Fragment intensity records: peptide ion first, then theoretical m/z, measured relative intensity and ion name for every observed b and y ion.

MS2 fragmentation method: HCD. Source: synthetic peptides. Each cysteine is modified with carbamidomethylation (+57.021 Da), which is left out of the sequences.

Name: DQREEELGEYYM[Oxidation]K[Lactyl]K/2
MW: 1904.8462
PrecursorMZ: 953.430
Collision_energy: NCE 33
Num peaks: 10
147.113 45 y1+
347.229 100 y2+
494.264 24 y3+
657.328 19 y4+
787.322 21 b6+
895.917 62 y13++
900.406 19 b7+
1086.470 78 b9+
1249.533 57 b10+
1412.596 49 b11+

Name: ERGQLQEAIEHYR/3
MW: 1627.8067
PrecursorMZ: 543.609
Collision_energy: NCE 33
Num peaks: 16
175.119 100 y1+
286.151 11 b2+
338.182 20 y2+
356.690 11 b6++
359.188 12 y5++
471.231 29 b4+
475.241 20 y3+
523.257 34 y8++
584.315 36 b5+
604.284 33 y4+
712.374 18 b6+
717.368 32 y5+
788.405 22 y6+
841.416 20 b7+
912.453 21 b8+
917.448 27 y7+

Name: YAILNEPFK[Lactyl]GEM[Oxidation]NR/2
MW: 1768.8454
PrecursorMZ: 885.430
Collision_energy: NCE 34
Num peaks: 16
175.119 26 y1+
235.108 89 b2+
289.162 6 y2+
348.192 42 b3+
436.197 8 y3+
461.276 4 b4+
533.753 18 y8++
565.240 3 y4+
622.261 33 y5+
704.361 7 b6+
822.377 13 y6+
969.446 11 y7+
1066.499 100 y8+
1195.541 22 y9+
1309.584 36 y10+
1422.668 16 y11+

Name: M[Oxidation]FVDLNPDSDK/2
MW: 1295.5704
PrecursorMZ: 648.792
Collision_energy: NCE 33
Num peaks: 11
147.113 41 y1+
295.111 40 b2+
349.172 24 y3+
394.180 26 b3+
464.199 7 y4+
561.251 100 y5+
675.294 22 y6+
788.378 24 y7+
903.405 50 y8+
1002.474 41 y9+
1149.542 9 y10+

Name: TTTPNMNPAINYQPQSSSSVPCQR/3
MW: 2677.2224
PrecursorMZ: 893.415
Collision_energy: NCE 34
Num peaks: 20
175.119 9 y1+
280.634 5 y4++
303.178 2 y2+
515.246 3 b5+
560.261 84 y4+
616.788 13 y11++
646.286 5 b6+
659.329 6 y5+
746.361 13 y6+
760.329 8 b7+
833.393 17 y7+
920.425 21 y8+
928.419 4 b9+
1007.457 43 y9+
1135.516 10 y10+
1155.546 3 b11+
1232.569 100 y11+
1238.571 4 y22++
1318.610 3 b12+
1360.627 5 y12+

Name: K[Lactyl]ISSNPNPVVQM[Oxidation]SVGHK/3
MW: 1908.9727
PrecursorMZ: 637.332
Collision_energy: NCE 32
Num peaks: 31
147.113 60 y1+
201.123 43 b3++
301.661 13 b5++
314.207 58 b2+
341.193 22 y3+
350.187 10 b6++
401.239 66 b3+
407.209 14 b7++
451.232 3 y8++
455.735 7 b8++
488.271 10 b4+
500.766 15 y9++
505.269 4 b9++
527.294 16 y5+
549.292 91 y10++
602.314 100 b5+
654.840 31 y12++
674.329 19 y6+
692.350 34 b12++
699.367 6 b6+
735.867 10 b13++
798.894 5 y15++
802.388 37 y7+
813.410 23 b7+
855.436 1 y16++
901.456 34 y8+
1000.524 8 y9+
1009.531 4 b9+
1097.577 82 y10+
1211.620 6 y11+
1308.673 12 y12+

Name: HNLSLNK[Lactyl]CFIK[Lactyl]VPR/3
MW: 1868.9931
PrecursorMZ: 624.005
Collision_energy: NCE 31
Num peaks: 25
175.119 100 y1+
186.124 26 y3++
252.109 21 b2+
272.172 61 y2+
286.182 8 y4++
340.180 16 b6++
342.724 2 y5++
365.193 25 b3+
371.240 46 y3+
440.238 95 b7++
452.225 7 b4+
565.309 22 b5+
571.356 66 y4+
593.787 4 b9++
653.353 46 y9++
679.352 19 b6+
684.440 42 y5+
799.922 1 b12++
809.953 12 y12++
831.509 35 y6+
848.448 3 b13++
879.468 33 b7+
991.539 5 y7+
1186.567 1 b9+
1305.698 2 y9+

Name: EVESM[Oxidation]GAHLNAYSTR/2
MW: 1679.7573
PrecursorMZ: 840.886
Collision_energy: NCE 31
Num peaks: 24
175.119 68 y1+
229.118 34 b2+
276.167 2 y2+
358.161 18 b3+
363.199 36 y3+
445.193 29 b4+
481.246 22 y8++
526.262 20 y4+
578.259 10 b11++
592.228 10 b5+
597.299 9 y5+
618.793 43 y11++
662.309 74 y12++
711.342 61 y6+
720.287 3 b7+
726.830 39 y13++
776.365 40 y14++
824.426 100 y7+
857.346 20 b8+
961.485 55 y8+
970.430 5 b9+
1032.522 10 y9+
1089.544 36 y10+
1323.611 9 y12+

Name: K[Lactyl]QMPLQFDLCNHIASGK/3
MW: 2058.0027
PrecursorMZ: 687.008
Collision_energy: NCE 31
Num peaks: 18
147.113 26 y1+
204.134 16 y2+
291.166 24 y3+
329.182 100 b2+
362.203 42 y4+
363.698 6 y7++
443.714 8 y8++
460.222 73 b3+
475.287 3 y5+
557.275 48 b4+
557.769 17 y10++
612.346 9 y6+
667.318 10 b10++
724.339 3 b11++
726.389 9 y7+
798.418 11 b6+
884.929 10 b14++
1447.671 2 b11+

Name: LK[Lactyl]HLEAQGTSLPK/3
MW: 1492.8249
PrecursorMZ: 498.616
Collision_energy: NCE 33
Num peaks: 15
147.113 68 y1+
244.166 100 y2+
314.207 13 b2+
347.200 23 b5++
357.250 7 y3+
382.719 10 b6++
444.282 9 y4+
451.266 58 b3+
545.329 10 y5+
564.350 17 b4+
602.351 42 y6+
693.393 19 b5+
730.409 7 y7+
764.430 15 b6+
801.446 7 y8+

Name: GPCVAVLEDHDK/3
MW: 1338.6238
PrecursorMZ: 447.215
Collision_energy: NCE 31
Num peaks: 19
147.113 54 y1+
155.081 100 b2+
200.103 6 y3++
262.140 15 y2+
315.112 10 b3+
378.680 11 y6++
399.199 15 y3+
414.181 11 b4+
428.214 11 y7++
463.733 4 y8++
485.218 26 b5+
513.267 16 y9++
514.226 19 y4+
584.286 19 b6+
643.268 25 y5+
697.370 6 b7+
756.352 45 y6+
855.421 10 y7+
926.458 19 y8+

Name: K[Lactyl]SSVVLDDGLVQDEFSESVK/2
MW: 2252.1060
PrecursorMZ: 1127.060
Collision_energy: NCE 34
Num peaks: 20
147.113 19 y1+
246.181 5 y2+
288.155 90 b2+
333.213 22 y3+
375.187 100 b3+
462.256 21 y4+
474.256 42 b4+
549.288 42 y5+
573.324 23 b5+
696.356 33 y6+
825.399 49 y7+
940.426 40 y8+
1068.484 45 y9+
1167.553 53 y10+
1280.637 12 y11+
1337.658 62 y12+
1452.685 32 y13+
1567.712 51 y14+
1680.796 58 y15+
1779.865 33 y16+